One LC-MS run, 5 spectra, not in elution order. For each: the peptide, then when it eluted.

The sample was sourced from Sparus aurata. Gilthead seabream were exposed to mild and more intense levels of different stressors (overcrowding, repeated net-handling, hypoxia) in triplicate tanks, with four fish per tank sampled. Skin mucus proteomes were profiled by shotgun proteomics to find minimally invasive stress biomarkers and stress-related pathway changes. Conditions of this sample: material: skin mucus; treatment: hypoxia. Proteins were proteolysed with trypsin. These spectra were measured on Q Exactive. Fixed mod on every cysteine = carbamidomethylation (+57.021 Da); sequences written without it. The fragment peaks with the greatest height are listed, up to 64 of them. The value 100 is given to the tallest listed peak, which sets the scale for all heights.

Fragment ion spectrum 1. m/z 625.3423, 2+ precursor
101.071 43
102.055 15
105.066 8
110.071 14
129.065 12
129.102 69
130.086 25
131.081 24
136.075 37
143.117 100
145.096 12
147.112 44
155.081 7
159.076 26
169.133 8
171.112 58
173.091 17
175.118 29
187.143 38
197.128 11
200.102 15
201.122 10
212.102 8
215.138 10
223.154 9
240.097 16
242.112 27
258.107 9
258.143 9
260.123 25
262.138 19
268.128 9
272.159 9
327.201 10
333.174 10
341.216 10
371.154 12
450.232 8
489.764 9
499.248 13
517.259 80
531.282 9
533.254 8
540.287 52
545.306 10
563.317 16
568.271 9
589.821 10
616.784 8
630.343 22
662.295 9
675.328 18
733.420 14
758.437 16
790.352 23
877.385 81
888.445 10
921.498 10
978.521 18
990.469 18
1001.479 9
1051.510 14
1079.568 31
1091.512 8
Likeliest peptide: AVTGYKLPGTDK
Probability correct: 99%
Annotation: 129.10 y1-H2O, 130.09 y1-NH3, 136.08 immonium Y, 143.12 a2, 147.11 y1, 155.08 internal PG, 171.11 b2, 201.12 internal VT, 258.14 internal VTG, 262.14 y2, 272.16 b3, 371.15 internal PGTD, 450.23 internal TGYK, 489.76 y9^2+, 499.25 y5-H2O, 517.26 y5, 531.28 y10-H2O^2+, 540.29 y10^2+, 589.82 y11^2+, 630.34 y6, 733.42 b7, 758.44 y7, 921.50 y8, 978.52 y9, 1079.57 y10
Likely interfering peptide: SATISDEEIER/2 at m/z 625.30, with 159.08 b2, 175.12 y1, 260.12 b3, 675.33 y5, 790.35 y6, 877.39 y7, 990.47 y8, 1091.51 y9
tR = 37.3 min

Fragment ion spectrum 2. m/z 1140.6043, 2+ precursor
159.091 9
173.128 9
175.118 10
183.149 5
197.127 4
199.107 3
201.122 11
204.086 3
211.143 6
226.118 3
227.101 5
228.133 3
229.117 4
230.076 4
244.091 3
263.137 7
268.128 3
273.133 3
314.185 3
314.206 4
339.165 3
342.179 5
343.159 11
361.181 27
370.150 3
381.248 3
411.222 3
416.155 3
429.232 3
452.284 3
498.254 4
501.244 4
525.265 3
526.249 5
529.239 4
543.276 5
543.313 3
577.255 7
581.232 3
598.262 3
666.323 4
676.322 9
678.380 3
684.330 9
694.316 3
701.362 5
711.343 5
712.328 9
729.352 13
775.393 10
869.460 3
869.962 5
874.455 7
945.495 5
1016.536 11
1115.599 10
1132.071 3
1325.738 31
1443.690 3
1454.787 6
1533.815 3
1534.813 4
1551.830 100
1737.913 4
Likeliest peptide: SILDNWPEPIVAAVVVTDGER
Probability correct: 90%
Annotation: 159.09 immonium W, 173.13 a2, 175.12 y1, 183.15 internal PI-CO, 199.11 internal PE-CO, 201.12 b2, 211.14 internal PI, 227.10 internal PE, 229.12 internal LD, 230.08 internal DN, 314.21 b3, 343.16 internal LDN, 361.18 y3, 381.25 internal PIVA, 411.22 b4-H2O, 416.16 internal DNW, 429.23 b4, 452.28 internal PIVAA, 525.27 b5-H2O, 526.25 b5-NH3, 529.24 internal LDNW, 543.28 b5, 577.26 y5, 676.32 y6, 701.36 a6, 711.34 b6-H2O, 712.33 b6-NH3, 729.35 b6, 775.39 y7, 869.46 y16^2+, 869.96 y16^2+ M+1, 874.46 y8, 945.50 y9, 1016.54 y10, 1115.60 y11, 1132.07 p-NH3^2+, 1325.74 y13, 1454.79 y14, 1533.82 y15-H2O, 1534.81 y15-NH3, 1551.83 y15, 1737.91 y16
tR = 148.8 min

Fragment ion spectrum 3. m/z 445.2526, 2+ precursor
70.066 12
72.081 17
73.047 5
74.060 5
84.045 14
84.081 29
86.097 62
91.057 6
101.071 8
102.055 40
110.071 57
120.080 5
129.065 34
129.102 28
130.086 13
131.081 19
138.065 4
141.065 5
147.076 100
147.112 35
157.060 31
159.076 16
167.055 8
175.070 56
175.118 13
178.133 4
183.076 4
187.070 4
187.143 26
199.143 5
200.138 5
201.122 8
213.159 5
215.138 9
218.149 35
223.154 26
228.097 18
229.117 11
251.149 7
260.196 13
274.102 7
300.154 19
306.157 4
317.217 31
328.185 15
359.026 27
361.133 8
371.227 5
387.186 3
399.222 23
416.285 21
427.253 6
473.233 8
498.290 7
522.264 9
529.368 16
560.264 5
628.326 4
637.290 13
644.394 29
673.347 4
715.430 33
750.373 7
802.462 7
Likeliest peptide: SSADIVVAK
Probability correct: 99%
Annotation: 72.08 immonium V, 84.08 immonium K-NH3, 86.10 immonium L/I, 129.10 y1-H2O, 130.09 y1-NH3, 131.08 internal SA-CO, 141.07 internal SA-H2O, 147.08 a2, 147.11 y1, 157.06 b2-H2O, 159.08 internal SA, 175.07 b2, 187.07 internal AD, 199.14 internal VV, 200.14 y2-H2O, 201.12 y2-NH3, 213.16 internal IV, 218.15 y2, 228.10 b3-H2O, 229.12 internal DI, 274.10 internal SAD, 300.15 internal ADI, 317.22 y3, 328.19 internal DIV, 361.13 b4, 387.19 internal SADI, 399.22 internal ADIV, 416.29 y4, 427.25 internal DIVV, 529.37 y5, 644.39 y6, 715.43 y7, 802.46 y8
tR = 26.4 min

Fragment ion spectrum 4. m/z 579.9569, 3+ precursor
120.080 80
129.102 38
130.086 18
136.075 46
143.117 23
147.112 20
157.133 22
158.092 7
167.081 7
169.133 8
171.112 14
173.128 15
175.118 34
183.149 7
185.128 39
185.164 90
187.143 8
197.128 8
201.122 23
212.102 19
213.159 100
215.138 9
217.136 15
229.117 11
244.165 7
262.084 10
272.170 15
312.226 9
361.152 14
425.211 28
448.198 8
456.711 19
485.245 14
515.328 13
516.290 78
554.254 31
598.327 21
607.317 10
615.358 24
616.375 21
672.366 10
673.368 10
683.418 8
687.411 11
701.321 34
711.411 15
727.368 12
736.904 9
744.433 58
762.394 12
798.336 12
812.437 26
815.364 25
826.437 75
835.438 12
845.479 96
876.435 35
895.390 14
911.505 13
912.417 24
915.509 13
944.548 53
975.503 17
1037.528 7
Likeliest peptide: VNRDLLDPNFESYR
Probability correct: 99%
Annotation: 120.08 immonium F, 136.08 immonium Y, 158.09 y1-NH3, 175.12 y1, 425.21 y3, 448.20 y7-NH3^2+, 456.71 y7^2+, 485.25 b4, 554.25 y4, 598.33 b5, 683.42 a6, 701.32 y5, 711.41 b6, 798.34 y6-NH3, 815.36 y6, 826.44 b7, 895.39 y7-NH3, 912.42 y7, 1037.53 b9
tR = 87.1 min

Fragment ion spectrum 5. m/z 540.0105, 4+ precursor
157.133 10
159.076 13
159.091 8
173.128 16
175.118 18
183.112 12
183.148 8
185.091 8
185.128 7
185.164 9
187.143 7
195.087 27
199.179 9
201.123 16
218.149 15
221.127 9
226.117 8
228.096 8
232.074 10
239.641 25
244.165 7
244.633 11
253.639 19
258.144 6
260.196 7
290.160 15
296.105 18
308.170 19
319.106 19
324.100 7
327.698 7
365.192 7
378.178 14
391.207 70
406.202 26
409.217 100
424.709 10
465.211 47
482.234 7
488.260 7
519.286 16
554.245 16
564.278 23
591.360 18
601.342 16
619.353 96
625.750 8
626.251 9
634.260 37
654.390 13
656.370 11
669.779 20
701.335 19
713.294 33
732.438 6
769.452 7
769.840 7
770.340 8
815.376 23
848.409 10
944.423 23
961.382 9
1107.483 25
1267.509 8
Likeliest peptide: HGLTPLLSACYENHVSCAK
Probability correct: 99%
Annotation: 159.08 internal SA, 195.09 b2, 201.12 y2-NH3, 218.15 y2, 232.07 internal AC, 244.63 b5-H2O^2+, 253.64 b5^2+, 290.16 b3-H2O, 296.11 internal CY-CO, 308.17 b3, 319.11 internal SAC, 324.10 internal CY, 378.18 y3, 391.21 b4-H2O, 409.22 b4, 465.21 y4, 488.26 b5-H2O, 554.25 y9^2+, 564.28 y5, 591.36 a6, 601.34 b6-H2O, 619.35 b6, 625.75 y10-NH3^2+, 626.25 y10-NH3^2+ M+1, 634.26 y10^2+, 669.78 y11^2+, 701.34 y6, 713.29 y12^2+, 732.44 b7, 769.84 y13^2+, 770.34 y13^2+ M+1, 815.38 y7, 944.42 y8, 1107.48 y9, 1267.51 y10
tR = 81.8 min